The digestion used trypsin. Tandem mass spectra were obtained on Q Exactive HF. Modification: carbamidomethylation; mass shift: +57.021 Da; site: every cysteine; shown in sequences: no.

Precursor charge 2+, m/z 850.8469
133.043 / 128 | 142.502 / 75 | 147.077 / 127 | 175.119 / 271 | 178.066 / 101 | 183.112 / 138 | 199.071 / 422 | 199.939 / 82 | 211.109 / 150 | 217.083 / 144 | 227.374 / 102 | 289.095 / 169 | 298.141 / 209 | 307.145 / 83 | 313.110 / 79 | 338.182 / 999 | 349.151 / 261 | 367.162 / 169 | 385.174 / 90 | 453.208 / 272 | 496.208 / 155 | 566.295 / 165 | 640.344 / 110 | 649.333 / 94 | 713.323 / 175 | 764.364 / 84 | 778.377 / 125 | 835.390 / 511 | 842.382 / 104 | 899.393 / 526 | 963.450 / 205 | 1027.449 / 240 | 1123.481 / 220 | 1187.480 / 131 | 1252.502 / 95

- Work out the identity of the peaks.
  133.043 C(cam) immonium; 175.119 y1; 183.112 a2; 199.071 internal SE-18; 211.109 b2; 217.083 internal SE; 289.095 internal CQ; 298.141 b3; 338.182 y2; 367.162 b4-18; 385.174 b4; 453.208 y3; 496.208 b5-18; 566.295 y4; 649.333 y5-64; 713.323 y5; 778.377 y6-64; 835.390 y7-64; 842.382 y6; 899.393 y7; 963.450 y8-64; 1027.449 y8; 1123.481 y9-64; 1187.480 y9

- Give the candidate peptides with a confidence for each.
  1. [Gln->pyro-Glu]-QVSSECQGEM[Oxidation]LDYR (confidence 99%)